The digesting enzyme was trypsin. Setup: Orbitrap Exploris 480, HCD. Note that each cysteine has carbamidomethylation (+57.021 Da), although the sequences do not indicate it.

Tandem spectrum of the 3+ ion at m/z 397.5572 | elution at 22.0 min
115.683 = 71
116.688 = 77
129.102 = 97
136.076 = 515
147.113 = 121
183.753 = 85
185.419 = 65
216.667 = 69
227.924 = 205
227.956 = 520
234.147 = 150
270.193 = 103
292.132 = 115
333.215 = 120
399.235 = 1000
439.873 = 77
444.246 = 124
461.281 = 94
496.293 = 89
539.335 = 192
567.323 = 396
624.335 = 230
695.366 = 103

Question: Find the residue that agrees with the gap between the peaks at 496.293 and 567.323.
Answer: The observed gap, 71.030, agrees with the residue mass of alanine (A), 71.037.

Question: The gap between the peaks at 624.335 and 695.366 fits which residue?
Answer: The peaks are 71.031 apart, matching alanine (A) with residue mass 71.037.

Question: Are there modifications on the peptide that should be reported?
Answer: Negative.

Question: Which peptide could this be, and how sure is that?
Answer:
* RLEPAYQVSK (99%)

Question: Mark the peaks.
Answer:
  129.10 y1-H2O
  136.08 imm(Y)
  147.11 y1
  234.15 y2
  270.19 b2
  292.13 int(YQ)
  333.22 y3
  399.24 b3
  444.25 y4-NH3
  496.29 b4
  539.34 a5
  567.32 b5
  624.34 y5
  695.37 y6

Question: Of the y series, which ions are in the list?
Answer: y1, y2, y3, y5 and y6.

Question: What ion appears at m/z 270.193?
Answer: m/z: 270.193 | Ion: b2 | Description: the first 2 residues (RL), charge 1+